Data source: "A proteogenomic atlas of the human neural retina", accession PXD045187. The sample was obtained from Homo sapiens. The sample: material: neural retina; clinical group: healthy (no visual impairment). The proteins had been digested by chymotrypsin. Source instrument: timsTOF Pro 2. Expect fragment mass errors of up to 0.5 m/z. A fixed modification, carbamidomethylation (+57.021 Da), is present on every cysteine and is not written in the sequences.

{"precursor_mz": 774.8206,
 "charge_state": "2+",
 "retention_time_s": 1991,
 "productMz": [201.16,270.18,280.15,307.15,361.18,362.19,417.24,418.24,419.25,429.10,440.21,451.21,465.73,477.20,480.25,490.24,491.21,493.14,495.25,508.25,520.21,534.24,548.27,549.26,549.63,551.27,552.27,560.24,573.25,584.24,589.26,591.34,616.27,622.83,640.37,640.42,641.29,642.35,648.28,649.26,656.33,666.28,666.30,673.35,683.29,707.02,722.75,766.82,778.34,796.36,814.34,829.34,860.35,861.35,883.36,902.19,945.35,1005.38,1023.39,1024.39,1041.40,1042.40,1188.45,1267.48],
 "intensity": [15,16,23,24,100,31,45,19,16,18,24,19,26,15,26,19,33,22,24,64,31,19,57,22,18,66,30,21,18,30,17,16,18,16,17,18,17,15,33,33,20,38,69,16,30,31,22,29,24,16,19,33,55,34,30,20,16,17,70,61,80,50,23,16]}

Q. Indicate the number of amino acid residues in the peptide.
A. 13 residues in total.

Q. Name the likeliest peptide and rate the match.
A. {"SICFPDYDGPNTY": "99%"}

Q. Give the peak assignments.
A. 551.27 [y5+], 666.30 [y6+], 829.34 [y7+], 1041.40 [y9+], 1188.45 [y10+], 201.16 [b2+], 361.18 [b3+], 508.25 [b4+], 883.36 [b7+], 477.20 [y4-NH3+], 534.24 [y5-NH3+], 490.24 [b4-H2O+], 480.25 [a4+], 362.19 [b3+ iso1], 552.27 [y5+ iso1], 1042.40 [y9+ iso1]

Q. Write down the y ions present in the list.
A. y5, y6, y7, y9 and y10.

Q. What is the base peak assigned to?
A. mz=361.18; ion=b3+; description=the first 3 residues (SIC), charge 1+

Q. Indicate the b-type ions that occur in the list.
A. b2, b3, b4 and b7.